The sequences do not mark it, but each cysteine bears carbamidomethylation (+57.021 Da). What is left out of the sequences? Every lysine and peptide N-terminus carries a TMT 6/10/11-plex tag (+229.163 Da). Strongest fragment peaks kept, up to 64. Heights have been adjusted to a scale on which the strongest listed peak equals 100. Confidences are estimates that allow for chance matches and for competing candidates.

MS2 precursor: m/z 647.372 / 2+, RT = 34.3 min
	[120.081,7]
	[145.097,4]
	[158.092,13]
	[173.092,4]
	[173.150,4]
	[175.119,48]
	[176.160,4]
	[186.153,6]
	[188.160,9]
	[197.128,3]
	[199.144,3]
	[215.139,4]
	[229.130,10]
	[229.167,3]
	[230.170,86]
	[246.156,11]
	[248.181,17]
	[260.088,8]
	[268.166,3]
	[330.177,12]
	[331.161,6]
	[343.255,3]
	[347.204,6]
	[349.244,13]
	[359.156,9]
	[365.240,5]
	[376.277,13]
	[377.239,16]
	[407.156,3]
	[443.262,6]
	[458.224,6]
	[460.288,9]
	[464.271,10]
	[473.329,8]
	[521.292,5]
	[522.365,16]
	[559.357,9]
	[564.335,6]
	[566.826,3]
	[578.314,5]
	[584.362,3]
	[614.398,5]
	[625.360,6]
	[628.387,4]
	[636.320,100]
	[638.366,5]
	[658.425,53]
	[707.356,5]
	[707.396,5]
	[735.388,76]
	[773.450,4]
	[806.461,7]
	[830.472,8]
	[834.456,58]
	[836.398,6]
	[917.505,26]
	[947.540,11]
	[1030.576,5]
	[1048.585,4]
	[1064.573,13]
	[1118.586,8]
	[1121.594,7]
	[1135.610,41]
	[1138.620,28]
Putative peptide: FSGDVVLTAR (high, 99%)
Molecular formula: C55[13C]4H97N14[15N]O17
Calculated mass: 1292.7291 Da
Explained intensity: 73%
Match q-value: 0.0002
Residues whose order the peaks leave open: none
Explained peaks:
mz,ion
120.081,immonium F
145.097,internal TA-CO
158.092,y(1)-NH3
173.092,internal TA
175.119,y(1)
197.128,internal LT-H2O
199.144,internal VV
215.139,internal LT
229.130,y(2)-NH3
230.170,intact tag
246.156,y(2)
260.088,internal SGD
330.177,y(3)-NH3
347.204,y(3)
349.244,a(1)
359.156,internal SGDV
377.239,b(1)
443.262,y(4)-NH3
460.288,y(4)
464.271,b(2)
521.292,b(3)
559.357,y(5)
636.320,b(4)
638.366,precursor-H2O++
658.425,y(6)
707.396,a(5)
735.388,b(5)
773.450,y(7)
806.461,a(6)
830.472,y(8)
834.456,b(6)
917.505,y(9)
947.540,b(7)
1030.576,b(8)-H2O
1048.585,b(8)

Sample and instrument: The sample material stems from Rattus norvegicus. Experimental condition: material: whole brain. Protease used: trypsin. Spectra were recorded on Orbitrap Fusion using HCD fragmentation.